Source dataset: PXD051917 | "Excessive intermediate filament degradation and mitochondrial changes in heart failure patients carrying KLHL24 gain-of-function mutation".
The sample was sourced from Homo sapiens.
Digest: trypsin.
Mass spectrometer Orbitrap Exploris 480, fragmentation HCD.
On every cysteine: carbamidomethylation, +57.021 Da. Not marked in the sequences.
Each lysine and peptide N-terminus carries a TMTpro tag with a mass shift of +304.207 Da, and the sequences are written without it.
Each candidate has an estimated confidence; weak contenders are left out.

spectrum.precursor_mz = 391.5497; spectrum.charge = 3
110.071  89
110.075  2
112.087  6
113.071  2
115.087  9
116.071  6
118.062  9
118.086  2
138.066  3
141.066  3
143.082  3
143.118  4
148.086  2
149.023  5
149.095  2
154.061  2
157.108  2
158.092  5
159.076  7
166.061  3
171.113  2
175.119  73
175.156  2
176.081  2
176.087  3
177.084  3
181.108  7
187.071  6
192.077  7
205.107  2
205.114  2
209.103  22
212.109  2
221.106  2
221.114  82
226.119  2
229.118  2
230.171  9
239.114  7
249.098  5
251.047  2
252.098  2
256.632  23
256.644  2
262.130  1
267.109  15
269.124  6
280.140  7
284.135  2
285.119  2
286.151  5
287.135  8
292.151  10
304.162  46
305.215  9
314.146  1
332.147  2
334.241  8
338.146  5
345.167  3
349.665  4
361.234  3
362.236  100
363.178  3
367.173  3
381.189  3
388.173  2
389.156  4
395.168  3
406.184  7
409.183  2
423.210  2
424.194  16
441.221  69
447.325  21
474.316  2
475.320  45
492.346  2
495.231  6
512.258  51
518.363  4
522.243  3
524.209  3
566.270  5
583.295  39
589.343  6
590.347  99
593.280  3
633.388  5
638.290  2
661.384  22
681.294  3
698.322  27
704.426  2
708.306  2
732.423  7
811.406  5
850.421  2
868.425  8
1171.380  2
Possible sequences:
* GLDAAHER | secure, 99%
Modified residues: only the fixed ones
Chemical formula: C43[13C]7H82N14[15N]2O16
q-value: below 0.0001
Order not shown by the fragments: none
Peaks accounted for: b1+ (362.236), b3+ (590.347), imm H (110.071), y3++ (221.114), y1+ (175.119), y3+ (441.221), y4+ (512.258), y2+ (304.162), b2+ (475.320), y5+ (583.295), y6+ (698.322), y4++ (256.632), AH internal (209.103), b4+ (661.384), a2+ (447.325), y3-NH3+ (424.194), HE internal (267.109), y5++ (292.151), AA-CO internal (115.087), intact tag (305.215), a1+ (334.241), y2-NH3+ (287.135), HE-CO internal (239.114), DA-CO internal (159.076), AAH internal (280.140), AH-CO internal (181.108), b5+ (732.423), imm R-NH3 (112.087), DA internal (187.071), y4-NH3+ (495.231), y7+ (811.406), y1-NH3+ (158.092), a4+ (633.388), HE-H2O internal (249.098), y5-NH3+ (566.270), y2-H2O+ (286.151), AHE internal (338.146), y6++ (349.665), y6-NH3+ (681.294), DAAH internal (395.168), AA internal (143.082), LD internal (229.118), AAHE internal (409.183), y1-H2O+ (157.108), a5+ (704.426), y3-H2O+ (423.210), y3-H2O++ (212.109)